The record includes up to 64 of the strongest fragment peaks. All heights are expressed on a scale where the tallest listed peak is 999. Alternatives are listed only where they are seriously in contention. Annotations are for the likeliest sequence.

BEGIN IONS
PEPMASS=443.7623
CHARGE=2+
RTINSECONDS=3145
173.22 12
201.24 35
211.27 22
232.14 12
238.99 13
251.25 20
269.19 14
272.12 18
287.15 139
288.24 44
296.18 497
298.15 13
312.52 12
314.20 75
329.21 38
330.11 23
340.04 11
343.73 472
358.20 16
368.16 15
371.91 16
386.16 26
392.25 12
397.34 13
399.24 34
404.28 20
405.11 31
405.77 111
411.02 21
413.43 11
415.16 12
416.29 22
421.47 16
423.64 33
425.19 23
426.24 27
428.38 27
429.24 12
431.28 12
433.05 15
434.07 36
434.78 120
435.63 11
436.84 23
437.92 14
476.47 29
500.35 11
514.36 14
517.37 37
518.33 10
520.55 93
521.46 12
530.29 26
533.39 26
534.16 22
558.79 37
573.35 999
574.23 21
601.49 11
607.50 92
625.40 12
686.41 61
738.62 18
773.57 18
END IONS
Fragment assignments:
573.35  y5
296.18  b3-H2O
343.73  y6++
287.15  y5++
434.78  precursor-H2O++
314.20  b3
686.41  y6
329.21  y3
201.24  b2
574.23  y5 13C
Rank 1: LSLPFPGR
ID confidence: confident, 99%
Modified residues: none
Calculated monoisotopic mass: 885.5072 Da
Error: +3.2 ppm
Explained intensity: 66%
Bond coverage: 3 of 7
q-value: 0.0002
Source protein: Alpha-glucan phosphorylase (BAE27_13410, A0A1E7YJX5)
Protein positions: 193-200
Taxon: Acidithiobacillus caldus
Neutral mass: 885.510 Da
Order not shown by the fragments: L1-S2, P4-F5, P6-R8

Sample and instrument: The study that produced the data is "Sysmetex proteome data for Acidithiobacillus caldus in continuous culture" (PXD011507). Sample from Acidithiobacillus caldus. Sample details: strain: DSM 8584; genome: GCF_000175575.2; setting: axenic continuous culture, 38 °C; medium: Mackintosh basal salt medium with 5 mM potassium tetrathionate, pH 2.0. The proteins were cleaved with trypsin. Spectra were recorded on LTQ Orbitrap Elite using CID fragmentation. MS2 resolution: low (0.5 m/z tolerance).